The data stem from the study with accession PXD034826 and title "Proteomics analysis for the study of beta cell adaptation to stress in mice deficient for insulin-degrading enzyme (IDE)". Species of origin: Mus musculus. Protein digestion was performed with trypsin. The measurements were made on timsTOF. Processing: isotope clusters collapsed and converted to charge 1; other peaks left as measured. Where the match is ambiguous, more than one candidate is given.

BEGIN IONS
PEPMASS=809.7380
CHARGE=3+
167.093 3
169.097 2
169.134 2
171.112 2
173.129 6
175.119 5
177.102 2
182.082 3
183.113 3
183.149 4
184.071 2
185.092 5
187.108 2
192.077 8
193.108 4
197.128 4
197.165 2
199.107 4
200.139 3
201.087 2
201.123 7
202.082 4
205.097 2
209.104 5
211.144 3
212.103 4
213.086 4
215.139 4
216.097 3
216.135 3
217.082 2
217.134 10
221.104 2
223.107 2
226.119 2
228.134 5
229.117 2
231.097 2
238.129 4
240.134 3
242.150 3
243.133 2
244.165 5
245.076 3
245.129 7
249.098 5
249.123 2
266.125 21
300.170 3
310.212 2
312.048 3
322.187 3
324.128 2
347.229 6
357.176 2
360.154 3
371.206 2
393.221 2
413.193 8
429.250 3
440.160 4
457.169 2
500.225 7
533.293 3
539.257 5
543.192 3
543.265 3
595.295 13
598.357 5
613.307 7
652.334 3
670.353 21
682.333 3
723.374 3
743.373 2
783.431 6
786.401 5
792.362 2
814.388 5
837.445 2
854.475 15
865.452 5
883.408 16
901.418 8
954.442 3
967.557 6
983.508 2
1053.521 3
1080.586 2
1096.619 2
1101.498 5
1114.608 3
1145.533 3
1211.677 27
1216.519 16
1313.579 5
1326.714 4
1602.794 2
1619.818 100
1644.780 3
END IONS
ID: [Carbamidomethyl]-AHFSISNSAEDPFIAIHADSKL - likely, 65%; AH[Carbamidomethyl]FSISNSAEDPFIAIHADSKL - unlikely, 10%
Too few site-determining ions to place the modification firmly.
Precursor neutral mass: 2426.192 Da
Ions assigned under the best match:
mz,ion
1211.677,y(11)
670.353,y(6)
266.125,b(2)
1216.519,b(11)
883.408,b(8)-H2O
854.475,y(8)
595.295,b(5)-H2O
413.193,b(3)
901.418,b(8)
500.225,b(4)
613.307,b(5)
347.229,y(3)
783.431,y(7)
967.557,y(9)
814.388,b(7)
1313.579,b(12)
1101.498,b(10)
238.129,a(2)
1326.714,y(12)
533.293,y(5)
360.154,internal DPF
682.333,b(6)-H2O
322.187,internal AIH
429.250,internal PFIA
954.442,b(9)-H2O
1644.780,b(15)
1096.619,y(10)-H2O
324.128,internal HAD
837.445,y(8)-NH3